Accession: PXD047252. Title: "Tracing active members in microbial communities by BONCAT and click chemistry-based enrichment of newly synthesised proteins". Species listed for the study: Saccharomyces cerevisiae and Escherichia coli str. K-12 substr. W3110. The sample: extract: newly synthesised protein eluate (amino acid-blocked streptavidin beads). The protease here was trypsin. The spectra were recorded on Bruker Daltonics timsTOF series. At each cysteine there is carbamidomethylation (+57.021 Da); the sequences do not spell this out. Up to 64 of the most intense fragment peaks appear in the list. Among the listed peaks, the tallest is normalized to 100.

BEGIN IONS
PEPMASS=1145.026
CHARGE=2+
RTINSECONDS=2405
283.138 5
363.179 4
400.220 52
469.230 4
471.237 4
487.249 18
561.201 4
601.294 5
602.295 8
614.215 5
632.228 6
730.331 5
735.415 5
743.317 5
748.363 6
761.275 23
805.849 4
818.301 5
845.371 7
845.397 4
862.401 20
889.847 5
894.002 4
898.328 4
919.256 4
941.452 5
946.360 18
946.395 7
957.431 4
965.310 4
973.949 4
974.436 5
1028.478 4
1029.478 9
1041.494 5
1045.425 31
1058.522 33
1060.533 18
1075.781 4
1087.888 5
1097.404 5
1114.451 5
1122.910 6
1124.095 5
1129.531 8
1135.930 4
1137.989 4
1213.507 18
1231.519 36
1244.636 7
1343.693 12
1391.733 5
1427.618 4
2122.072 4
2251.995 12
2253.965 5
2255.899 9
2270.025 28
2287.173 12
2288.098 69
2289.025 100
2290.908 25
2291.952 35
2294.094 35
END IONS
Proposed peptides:
1) ACEEAAEGQVVSPVNFNSPGQV | 0.98
PTMs: only the fixed ones; Molecular formula: C96H149N27O36S; Explained intensity: 38%; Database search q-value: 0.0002; Protein match: Malonyl CoA-acyl carrier protein transacylase (fabD, Q8X8I7); Residues: 146-167; Taxon: Escherichia coli; Measured neutral mass: 2288.037 Da; Specificity: one end was not made by the enzyme
Marked peaks:
- 283.138: int. PGQ
- 400.220: y4
- 487.249: y5
- 561.201: b5
- 601.294: y6
- 614.215: b6-H2O
- 632.228: b6
- 748.363: y7
- 761.275: b7
- 818.301: b8
- 845.371: y8-NH3
- 862.401: y8
- 946.360: b9
- 1041.494: y10-NH3
- 1045.425: b10
- 1058.522: y10
- 1213.507: b12-H2O
- 1231.519: b12
- 1244.636: y12
- 1343.693: y13